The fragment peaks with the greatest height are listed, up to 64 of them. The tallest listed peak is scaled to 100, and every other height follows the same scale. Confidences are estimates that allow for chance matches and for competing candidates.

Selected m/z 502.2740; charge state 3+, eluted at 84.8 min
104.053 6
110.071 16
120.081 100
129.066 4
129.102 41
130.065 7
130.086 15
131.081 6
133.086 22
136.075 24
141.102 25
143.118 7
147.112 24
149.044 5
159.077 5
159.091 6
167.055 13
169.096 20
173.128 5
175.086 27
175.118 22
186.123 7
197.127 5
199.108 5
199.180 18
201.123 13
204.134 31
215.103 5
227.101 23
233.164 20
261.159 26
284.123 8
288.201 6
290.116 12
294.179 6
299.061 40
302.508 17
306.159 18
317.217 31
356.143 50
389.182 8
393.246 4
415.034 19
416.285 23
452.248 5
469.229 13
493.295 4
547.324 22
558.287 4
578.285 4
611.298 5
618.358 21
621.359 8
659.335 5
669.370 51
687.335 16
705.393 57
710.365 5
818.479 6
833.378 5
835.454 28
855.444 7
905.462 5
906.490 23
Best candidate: IFAPEEISAMVLGK (very high)
Formula: C69H113N15O20S; Calculated monoisotopic mass: 1503.8007 Da; Bonds covered: 10 of 13; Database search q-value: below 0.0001; Taxon: Nasonia vitripennis; Order taken from the database: I1-F2, A3-E5
Annotated peaks: 147.112 = y1 | 204.134 = y2 | 317.217 = y3 | 416.285 = y4 | 547.324 = y5 | 618.358 = y6 | 705.393 = y7 | 818.479 = y8 | 261.159 = b2 | 558.287 = b5 | 687.335 = b6 | 129.102 = y1-H2O | 130.086 = y1-NH3 | 186.123 = y2-H2O | 233.164 = a2 | 659.335 = a6 | 290.116 = int. SAM | 356.143 = int. PEE | 389.182 = int. SAMV | 469.229 = int. PEEI | 104.053 = imm(M) | 120.081 = imm(F)

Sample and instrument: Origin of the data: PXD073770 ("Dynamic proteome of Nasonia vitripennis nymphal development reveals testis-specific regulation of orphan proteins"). The sample derives from Nasonia vitripennis. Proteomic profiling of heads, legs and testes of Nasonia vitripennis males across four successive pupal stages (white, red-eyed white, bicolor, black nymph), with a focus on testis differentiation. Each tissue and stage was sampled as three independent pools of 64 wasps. The peptides result from digestion with trypsin. Instrument for these spectra: Q Exactive HF.